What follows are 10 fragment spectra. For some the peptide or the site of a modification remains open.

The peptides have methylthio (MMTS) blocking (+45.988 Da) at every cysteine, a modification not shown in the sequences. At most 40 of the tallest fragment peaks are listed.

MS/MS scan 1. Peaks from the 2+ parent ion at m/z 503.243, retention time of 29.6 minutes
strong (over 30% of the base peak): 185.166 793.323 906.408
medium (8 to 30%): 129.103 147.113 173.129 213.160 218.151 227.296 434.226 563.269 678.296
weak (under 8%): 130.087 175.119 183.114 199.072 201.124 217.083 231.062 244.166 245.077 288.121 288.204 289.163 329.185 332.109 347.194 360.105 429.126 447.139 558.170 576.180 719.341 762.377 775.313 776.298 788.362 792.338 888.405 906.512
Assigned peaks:
- 793.323: y7
- 185.166: a2
- 906.408: y8
- 678.296: y6
- 213.160: b2
- 218.151: y2
- 563.269: y5
- 434.226: y4
- 129.103: y1-H2O
- 147.113: y1
- 329.185: y3-H2O
- 360.105: int DDE
- 130.087: y1-NH3
- 217.083: int ES
- 231.062: int DD
- 775.313: y7-H2O
- 201.124: y2-NH3
- 347.194: y3
- 447.139: int DDES
- 888.405: y8-H2O
- 776.298: y7-NH3
- 332.109: int DES
- 199.072: int ES-H2O
- 288.121: int SEA
- 245.077: int DE
Top candidate: VLDDESEAK [confident, 99%]
PTMs: none
Elemental formula: C41H68N10O19
Calculated monoisotopic mass: 1004.4662 Da
Matched intensity: 85%
Residues the ladder does not order: none

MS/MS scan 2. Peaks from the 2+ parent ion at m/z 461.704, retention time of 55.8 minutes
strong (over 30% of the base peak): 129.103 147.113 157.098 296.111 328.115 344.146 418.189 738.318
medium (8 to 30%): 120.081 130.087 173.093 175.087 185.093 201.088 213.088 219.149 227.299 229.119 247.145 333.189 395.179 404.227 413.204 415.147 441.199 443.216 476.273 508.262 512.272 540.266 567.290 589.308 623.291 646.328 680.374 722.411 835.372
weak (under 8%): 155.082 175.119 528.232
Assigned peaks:
- 418.189: y7^2+
- 738.318: y6
- 157.098: a2
- 296.111: y2
- 147.113: y1
- 344.146: int DDI
- 129.103: y1-H2O
- 328.115: int PDD
- 185.093: b2
- 395.179: y3
- 623.291: y5
- 441.199: int PDDI
- 130.087: y1-NH3
- 213.088: int PD
- 508.262: y4
- 835.372: y7
- 415.147: b4
- 540.266: int PDDIV
- 443.216: int DDIV
- 229.119: int DI
- 528.232: b5
Top candidate: SPDDIVCK [confident, 99%]
PTMs: only the fixed ones
Elemental formula: C37H63N9O14S2
Calculated monoisotopic mass: 921.3936 Da
Matched intensity: 73%
Residues the ladder does not order: none

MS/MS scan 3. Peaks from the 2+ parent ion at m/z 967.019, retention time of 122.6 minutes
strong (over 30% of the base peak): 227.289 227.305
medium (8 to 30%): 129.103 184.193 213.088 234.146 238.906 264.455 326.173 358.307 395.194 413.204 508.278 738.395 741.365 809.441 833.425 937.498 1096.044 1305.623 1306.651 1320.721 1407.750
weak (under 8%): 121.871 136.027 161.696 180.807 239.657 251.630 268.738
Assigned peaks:
- 1407.750: y13
- 395.194: b4-H2O
- 413.204: b4
- 1320.721: y12
- 937.498: y8
- 326.173: b3
- 213.088: b2
- 809.441: y7
- 234.146: y2
- 129.103: y1-H2O
- 508.278: b5-H2O
Top candidate: DPISLSGNLVQAYEVLSK [confident, 99%]
PTMs: none
Elemental formula: C86H141N21O29
Calculated monoisotopic mass: 1932.0204 Da
Matched intensity: 33%
Residues the ladder does not order: D1-P2, G7-V10, A12-L16, S17-K18

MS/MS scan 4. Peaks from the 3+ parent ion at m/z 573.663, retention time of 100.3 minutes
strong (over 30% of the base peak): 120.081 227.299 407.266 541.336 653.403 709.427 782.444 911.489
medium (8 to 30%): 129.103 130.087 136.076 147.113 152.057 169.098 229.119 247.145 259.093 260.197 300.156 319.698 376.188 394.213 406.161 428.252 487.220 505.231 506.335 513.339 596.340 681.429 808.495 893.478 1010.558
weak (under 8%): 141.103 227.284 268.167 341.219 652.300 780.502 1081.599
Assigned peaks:
- 709.427: b7
- 541.336: b5
- 911.489: y7
- 120.081: imm F
- 407.266: y3
- 653.403: y5
- 782.444: y6
- 129.103: y1-H2O
- 147.113: y1
- 260.197: y2
- 513.339: a5
- 808.495: b8
- 506.335: y4
- 169.098: int PA
- 681.429: a7
- 406.161: int EEF
- 1010.558: y8
- 130.087: y1-NH3
- 247.145: int FV
- 893.478: y7-H2O
- 229.119: int VE
- 259.093: int EE
- 300.156: int IGE
- 505.231: int VEEF
- 428.252: b4
- 376.188: int EFV
- 394.213: int FVF
- 319.698: b6^2+
- 141.103: b3-H2O^2+
- 780.502: a8
- 268.167: int PAV
- 1081.599: y9
Top candidate: KIGEIPAVEEFVFLK [confident, 99%]
PTMs: none
Elemental formula: C83H131N17O22
Calculated monoisotopic mass: 1717.9655 Da
Matched intensity: 87%
Residues the ladder does not order: K1-E4

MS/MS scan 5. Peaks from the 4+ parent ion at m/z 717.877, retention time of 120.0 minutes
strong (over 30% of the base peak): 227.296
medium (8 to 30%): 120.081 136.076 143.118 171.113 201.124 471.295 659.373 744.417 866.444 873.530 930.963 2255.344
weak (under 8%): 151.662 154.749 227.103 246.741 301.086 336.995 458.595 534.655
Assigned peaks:
- 120.081: imm F
- 930.963: y15^2+
- 866.444: y14^2+
- 171.113: b2
- 143.118: a2
- 744.417: y12^2+
Top candidate: AVLPEGLASGIEDEFNESWRPALLVR [tentative, 60%]

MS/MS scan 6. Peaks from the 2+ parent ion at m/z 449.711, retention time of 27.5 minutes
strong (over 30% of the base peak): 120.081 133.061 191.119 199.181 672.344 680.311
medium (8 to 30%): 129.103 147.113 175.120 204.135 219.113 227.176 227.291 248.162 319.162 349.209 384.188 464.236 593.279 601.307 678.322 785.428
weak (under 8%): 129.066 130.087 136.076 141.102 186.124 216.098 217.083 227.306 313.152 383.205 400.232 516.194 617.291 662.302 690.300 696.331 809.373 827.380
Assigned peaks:
- 120.081: imm F
- 680.311: y6
- 191.119: a2
- 129.103: y1-H2O
- 248.162: y2
- 349.209: y3
- 219.113: b2
- 147.113: y1
- 464.236: y4
- 593.279: y5
- 827.380: y7
- 217.083: int SE
- 130.087: y1-NH3
- 662.302: y6-H2O
- 809.373: y7-H2O
Top candidate: AFSEDTTK [confident, 99%]
PTMs: none
Elemental formula: C38H59N9O16
Calculated monoisotopic mass: 897.4080 Da
Matched intensity: 51%
Residues the ladder does not order: none

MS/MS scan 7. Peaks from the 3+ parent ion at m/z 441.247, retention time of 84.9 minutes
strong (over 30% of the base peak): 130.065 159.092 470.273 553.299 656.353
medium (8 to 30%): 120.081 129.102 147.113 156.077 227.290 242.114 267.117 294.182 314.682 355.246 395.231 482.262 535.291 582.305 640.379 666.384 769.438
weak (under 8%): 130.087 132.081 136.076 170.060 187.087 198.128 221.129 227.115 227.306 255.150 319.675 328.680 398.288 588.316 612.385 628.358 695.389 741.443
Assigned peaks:
- 470.273: b4
- 656.353: b5
- 553.299: y5
- 159.092: imm W
- 294.182: y2
- 482.262: y4
- 120.081: b2-NH3^2+
- 147.113: y1
- 129.102: y1-H2O
- 666.384: y6
- 355.246: b3
- 395.231: y3
- 769.438: b6
- 535.291: y5-H2O
- 628.358: a5
- 130.087: y1-NH3
- 588.316: b10^2+
- 741.443: a6
- 328.680: b5^2+
- 319.675: b5-H2O^2+
Top candidate: RVVDWLASTFK [confident, 99%]
PTMs: none
Elemental formula: C62H96N16O16
Calculated monoisotopic mass: 1320.7190 Da
Matched intensity: 72%
Residues the ladder does not order: R1-V3

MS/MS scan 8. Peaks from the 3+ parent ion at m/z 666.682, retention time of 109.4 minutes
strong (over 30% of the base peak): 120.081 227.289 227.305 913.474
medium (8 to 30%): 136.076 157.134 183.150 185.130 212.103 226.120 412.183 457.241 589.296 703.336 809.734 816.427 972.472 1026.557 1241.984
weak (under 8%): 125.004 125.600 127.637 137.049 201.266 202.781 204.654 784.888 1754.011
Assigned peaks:
- 913.474: y7
- 120.081: imm F
- 703.336: y5
- 457.241: y7^2+
- 157.134: a2
- 589.296: y4
- 185.130: b2
- 816.427: y6
- 972.472: b9
- 412.183: int GPQE
- 1026.557: y8
- 226.120: int PQ
Top candidate: ALFGPQETQIPLNWPMR [fairly confident, 90%]
PTMs: none
Elemental formula: C92H140N24O24S
Calculated monoisotopic mass: 1997.0193 Da
Matched intensity: 59%
Residues the ladder does not order: A1-L2, F3-Q9, W14-R17

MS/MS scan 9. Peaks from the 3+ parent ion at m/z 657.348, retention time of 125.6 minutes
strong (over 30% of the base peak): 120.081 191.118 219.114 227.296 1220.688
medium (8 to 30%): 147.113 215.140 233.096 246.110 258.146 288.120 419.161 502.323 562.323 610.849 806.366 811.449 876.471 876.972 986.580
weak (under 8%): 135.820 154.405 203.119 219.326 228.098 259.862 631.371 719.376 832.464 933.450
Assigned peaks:
- 120.081: imm F
- 191.118: a2
- 219.114: b2
- 1220.688: y10
- 610.849: y10^2+
- 562.323: y9^2+
- 288.120: int TAD
- 147.113: y1
- 233.096: int MT
- 876.972: y15^2+ isotope
- 258.146: y2-H2O
- 876.471: y15^2+
- 419.161: int MTAD
- 986.580: y8
- 502.323: y4
- 631.371: y5
- 719.376: int PHELIE
Top candidate: AFMTADLPHELIELLEK [fairly confident, 90%]
PTMs: none
Elemental formula: C90H144N20O27S
Calculated monoisotopic mass: 1969.0231 Da
Matched intensity: 67%
Residues the ladder does not order: A1-F2, M3-L7, E10-I12, L14-E16

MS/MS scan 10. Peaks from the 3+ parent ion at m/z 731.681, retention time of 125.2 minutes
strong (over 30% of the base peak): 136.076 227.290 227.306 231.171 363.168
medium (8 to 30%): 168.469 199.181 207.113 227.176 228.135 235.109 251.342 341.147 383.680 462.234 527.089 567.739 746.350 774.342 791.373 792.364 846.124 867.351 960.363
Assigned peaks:
- 231.171: y2
- 363.168: b3
- 136.076: imm Y
- 791.373: b7
- 462.234: b4
- 235.109: b2
- 774.342: b7-NH3
- 207.113: a2
- 341.147: int NPE
Top candidate: YAQVTNNPENDGCINAVLLV [fairly confident, 90%]
PTMs: only the fixed ones
Elemental formula: C93H149N25O32S2
Calculated monoisotopic mass: 2192.0242 Da
Matched intensity: 41%
Residues the ladder does not order: Y1-A2, T5-N7, P8-L18, L19-V20

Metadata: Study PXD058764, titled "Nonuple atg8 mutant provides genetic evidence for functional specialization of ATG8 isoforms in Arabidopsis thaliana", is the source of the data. The specimen is from Arabidopsis thaliana. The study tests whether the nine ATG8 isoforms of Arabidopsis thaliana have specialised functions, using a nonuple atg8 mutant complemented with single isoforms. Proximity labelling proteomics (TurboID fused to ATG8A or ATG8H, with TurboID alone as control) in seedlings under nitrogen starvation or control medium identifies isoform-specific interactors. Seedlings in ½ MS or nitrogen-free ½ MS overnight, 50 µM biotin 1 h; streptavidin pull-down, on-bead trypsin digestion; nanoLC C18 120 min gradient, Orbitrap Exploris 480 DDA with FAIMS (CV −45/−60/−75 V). The protein sample was treated with trypsin for digestion. Precursors were fragmented using HCD; instrument: Orbitrap Exploris 480.